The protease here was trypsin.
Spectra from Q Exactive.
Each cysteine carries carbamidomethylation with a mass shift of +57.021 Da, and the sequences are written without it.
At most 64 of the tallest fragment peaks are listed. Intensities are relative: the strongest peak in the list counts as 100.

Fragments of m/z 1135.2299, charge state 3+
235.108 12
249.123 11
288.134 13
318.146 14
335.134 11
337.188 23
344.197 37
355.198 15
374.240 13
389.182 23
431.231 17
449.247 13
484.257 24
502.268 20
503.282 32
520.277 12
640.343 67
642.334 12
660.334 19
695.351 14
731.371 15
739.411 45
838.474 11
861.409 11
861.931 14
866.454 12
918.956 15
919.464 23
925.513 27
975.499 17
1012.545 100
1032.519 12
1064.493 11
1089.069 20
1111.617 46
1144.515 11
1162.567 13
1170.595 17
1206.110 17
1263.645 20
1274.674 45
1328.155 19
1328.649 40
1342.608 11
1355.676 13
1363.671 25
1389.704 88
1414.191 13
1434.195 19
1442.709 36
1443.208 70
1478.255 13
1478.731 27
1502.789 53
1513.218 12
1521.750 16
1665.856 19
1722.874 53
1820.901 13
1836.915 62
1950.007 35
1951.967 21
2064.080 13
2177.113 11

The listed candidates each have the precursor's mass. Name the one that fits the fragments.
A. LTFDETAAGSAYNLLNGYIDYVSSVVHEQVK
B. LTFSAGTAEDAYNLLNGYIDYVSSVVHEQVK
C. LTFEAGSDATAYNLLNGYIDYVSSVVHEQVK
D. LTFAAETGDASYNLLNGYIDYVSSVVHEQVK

The answer is B.

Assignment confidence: confident
Peak assignments: y9 at 1012.55; y12 at 1389.70; y26 2+ isotope at 1443.21; y5 at 640.34; y16 at 1836.92; y13 at 1502.79; y15 at 1722.87; y10 at 1111.62; y11 at 1274.67; y6 at 739.41; y23 2+ isotope at 1328.65; b3-H2O at 344.20; y26 2+ at 1442.71; y17 at 1950.01; y4 at 503.28; y8 at 925.51; y24 2+ at 1363.67; y16 2+ isotope at 919.46; b5-H2O at 502.27; y19 2+ at 1089.07; y22 2+ at 1263.65; y14 at 1665.86; y23 2+ at 1328.16; y26-NH3 2+ at 1434.20; b7-H2O at 660.33; y21 2+ at 1206.11; y17 2+ at 975.50; y20 2+ at 1170.60; b4-H2O at 431.23; y28 2+ at 1521.75; y16 2+ at 918.96; b8-H2O at 731.37; y12 2+ at 695.35; y15 2+ at 861.93; y3 at 374.24; b4 at 449.25; y25 2+ at 1414.19; b5 at 520.28; y28-NH3 2+ at 1513.22; int FS at 235.11; b11 at 1064.49; int NGY at 335.13; y7 at 838.47; int TF at 249.12; y19 at 2177.11